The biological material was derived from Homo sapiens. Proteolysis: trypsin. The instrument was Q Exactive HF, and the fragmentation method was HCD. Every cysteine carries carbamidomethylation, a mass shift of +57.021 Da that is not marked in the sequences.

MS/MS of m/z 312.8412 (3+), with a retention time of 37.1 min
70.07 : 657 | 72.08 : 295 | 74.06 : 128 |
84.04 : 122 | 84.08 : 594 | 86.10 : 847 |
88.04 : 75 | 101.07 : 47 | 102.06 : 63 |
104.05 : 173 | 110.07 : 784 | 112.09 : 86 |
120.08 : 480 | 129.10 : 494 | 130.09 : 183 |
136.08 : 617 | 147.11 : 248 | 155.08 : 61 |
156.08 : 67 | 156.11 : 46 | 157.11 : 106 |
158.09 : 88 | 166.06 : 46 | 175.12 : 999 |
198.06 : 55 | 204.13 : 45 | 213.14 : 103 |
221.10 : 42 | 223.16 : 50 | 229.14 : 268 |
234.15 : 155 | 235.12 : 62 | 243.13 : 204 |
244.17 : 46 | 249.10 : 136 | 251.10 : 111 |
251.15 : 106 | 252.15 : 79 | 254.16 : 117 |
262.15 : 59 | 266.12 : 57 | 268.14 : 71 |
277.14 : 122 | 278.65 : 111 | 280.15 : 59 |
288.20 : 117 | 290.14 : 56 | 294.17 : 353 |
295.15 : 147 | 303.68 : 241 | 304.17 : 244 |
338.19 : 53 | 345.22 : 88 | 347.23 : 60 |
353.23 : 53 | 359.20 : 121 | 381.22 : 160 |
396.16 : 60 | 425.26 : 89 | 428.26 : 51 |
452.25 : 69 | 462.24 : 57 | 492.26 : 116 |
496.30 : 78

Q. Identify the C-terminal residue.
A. It is lysine (K).

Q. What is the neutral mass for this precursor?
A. The value is 935.502 Da, the product of (m/z − 1.00728) and 3.

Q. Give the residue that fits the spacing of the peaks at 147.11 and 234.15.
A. The interval measures 87.04 and matches serine (S), residue mass 87.03.

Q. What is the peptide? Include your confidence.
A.
1. HLPHAFSK (near certain)

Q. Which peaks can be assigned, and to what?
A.
y1: 147.11
y1++: 74.06
y2: 234.15
y4: 452.25
b2: 251.15
b4++: 243.13
b5++: 278.65
y1-H2O: 129.10
y1-NH3: 130.09
a2: 223.16
immonium P: 70.07
immonium K-NH3: 84.08
immonium L/I: 86.10
immonium H: 110.07
immonium F: 120.08

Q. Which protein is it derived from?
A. Bifunctional 3'-5' exonuclease/ATP-dependent helicase WRN (WRN, Q14191), residues 267 to 274.

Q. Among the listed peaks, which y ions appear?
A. y1, y2 and y4.

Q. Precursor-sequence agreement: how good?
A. The mass error is +4.3 ppm, as the calculated m/z is 312.8399.

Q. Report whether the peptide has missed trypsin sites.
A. The peptide contains none.